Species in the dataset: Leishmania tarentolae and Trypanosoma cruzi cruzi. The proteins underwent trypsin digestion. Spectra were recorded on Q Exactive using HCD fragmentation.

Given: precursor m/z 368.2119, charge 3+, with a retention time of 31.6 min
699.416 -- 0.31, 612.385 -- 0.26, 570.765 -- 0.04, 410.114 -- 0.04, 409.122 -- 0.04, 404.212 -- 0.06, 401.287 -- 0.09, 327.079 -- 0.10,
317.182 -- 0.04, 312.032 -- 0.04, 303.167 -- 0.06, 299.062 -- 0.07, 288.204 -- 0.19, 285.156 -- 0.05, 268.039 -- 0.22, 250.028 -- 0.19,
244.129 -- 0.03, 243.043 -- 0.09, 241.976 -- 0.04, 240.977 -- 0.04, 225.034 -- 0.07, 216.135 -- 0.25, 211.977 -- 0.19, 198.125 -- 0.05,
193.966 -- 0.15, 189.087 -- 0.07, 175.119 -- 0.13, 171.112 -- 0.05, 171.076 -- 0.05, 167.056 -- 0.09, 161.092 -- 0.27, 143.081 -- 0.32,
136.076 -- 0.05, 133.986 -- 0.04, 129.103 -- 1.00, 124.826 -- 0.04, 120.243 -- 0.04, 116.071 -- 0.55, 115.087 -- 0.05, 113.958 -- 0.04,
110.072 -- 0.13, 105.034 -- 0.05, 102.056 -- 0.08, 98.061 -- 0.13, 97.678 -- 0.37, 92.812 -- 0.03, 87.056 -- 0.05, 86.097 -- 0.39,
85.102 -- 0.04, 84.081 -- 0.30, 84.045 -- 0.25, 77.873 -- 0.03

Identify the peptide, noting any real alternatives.
STSKSPNILR
How sure: confident, 99%
Not ruled out: none close

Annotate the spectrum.
- y1, 175.119
- y2, 288.204
- y3, 401.287
- y5, 612.385
- y6, 699.416
- b2, 189.087
- b4, 404.212
- b2-H2O, 171.076
- a2, 161.092
- internal SKS-H2O, 285.156
- internal SKS, 303.167
- internal TSK, 317.182
- imm(K-NH3), 84.081
- imm(L/I), 86.097
- imm(N), 87.056

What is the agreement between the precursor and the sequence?
-0.3 ppm, based on a calculated m/z of 368.2120.

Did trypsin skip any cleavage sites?
The peptide has 1, after K4.

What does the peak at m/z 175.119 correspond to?
For m/z 175.119, the assignment is y1: the last residue (R), charge 1+.

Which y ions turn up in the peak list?
y1, y2, y3, y5 and y6.